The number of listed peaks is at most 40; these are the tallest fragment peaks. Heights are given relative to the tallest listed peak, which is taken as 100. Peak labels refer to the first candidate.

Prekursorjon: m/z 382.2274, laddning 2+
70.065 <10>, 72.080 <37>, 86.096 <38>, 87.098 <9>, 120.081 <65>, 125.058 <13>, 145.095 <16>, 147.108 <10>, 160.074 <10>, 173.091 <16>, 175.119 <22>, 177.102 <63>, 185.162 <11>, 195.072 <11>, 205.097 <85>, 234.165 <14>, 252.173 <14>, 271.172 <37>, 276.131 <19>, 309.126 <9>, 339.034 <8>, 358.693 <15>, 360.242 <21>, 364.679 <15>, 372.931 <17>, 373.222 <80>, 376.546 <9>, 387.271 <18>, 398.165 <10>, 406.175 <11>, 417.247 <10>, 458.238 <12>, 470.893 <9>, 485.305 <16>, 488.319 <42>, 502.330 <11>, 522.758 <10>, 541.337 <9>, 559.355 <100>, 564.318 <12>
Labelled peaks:
mz,ion
559.36,y_5
205.10,b_2
373.22,prec-H2O²⁺
120.08,Imm-F
177.10,a_2
488.32,y_4
86.10,Imm-L/I
72.08,Imm-V
175.12,y_1
276.13,b_3
387.27,y_3
173.09,internal-AT
458.24,b_5-H2O
87.10,Imm-L/I isotope
ID: GFATVIR, 95%
Error: +1.9 ppm
Share of listed intensity explained: 64%
Observed mass: 762.440 Da
Residues whose order the peaks leave open: G1-F2, V5-I6

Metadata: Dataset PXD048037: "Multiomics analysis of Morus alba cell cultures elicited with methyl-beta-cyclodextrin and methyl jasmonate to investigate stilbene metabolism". The sample was sourced from Morus alba. Experimental condition: material: suspension culture cells; extract: total protein, phenol extraction, tryptic digest. Digestion: trypsin. Measured on 6550 iFunnel Q-TOF LC/MS (CID).